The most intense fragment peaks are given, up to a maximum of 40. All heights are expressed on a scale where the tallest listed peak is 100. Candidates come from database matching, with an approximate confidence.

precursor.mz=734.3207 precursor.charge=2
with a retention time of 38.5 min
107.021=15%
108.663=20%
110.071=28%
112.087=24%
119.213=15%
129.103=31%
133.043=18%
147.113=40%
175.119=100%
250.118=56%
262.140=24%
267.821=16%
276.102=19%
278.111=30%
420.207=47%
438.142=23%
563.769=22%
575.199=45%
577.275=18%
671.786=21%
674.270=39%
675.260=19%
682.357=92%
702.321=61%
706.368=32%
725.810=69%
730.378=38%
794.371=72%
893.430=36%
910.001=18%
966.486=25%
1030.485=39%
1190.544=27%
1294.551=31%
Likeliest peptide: NYC(cam)HVGM(ox)AVGTDK (99%)
Modified residues: carbamidomethylation on C3 and oxidation on M7 | Elemental formula: C60H94N18O21S2 | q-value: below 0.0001 | Stretches of unproven order: N1-Y2, G6-V9, G10-T11
Peak annotations:
110.07 H immonium
129.10 y(1)-H2O
133.04 C(cam) immonium
147.11 y(1)
250.12 a(2)
262.14 y(2)
276.10 internal GM(ox)A
278.11 b(2)
420.21 y(4)
438.14 b(3)
575.20 b(4)
674.27 b(5)
702.32 precursor-CH4SO 2+
725.81 precursor-NH3 2+
794.37 y(8)
893.43 y(9)
1030.49 y(10)
1190.54 y(11)

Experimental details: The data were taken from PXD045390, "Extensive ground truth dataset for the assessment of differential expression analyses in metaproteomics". For digestion, trypsin was used. Fragmentation: HCD; instrument: Orbitrap Exploris 480.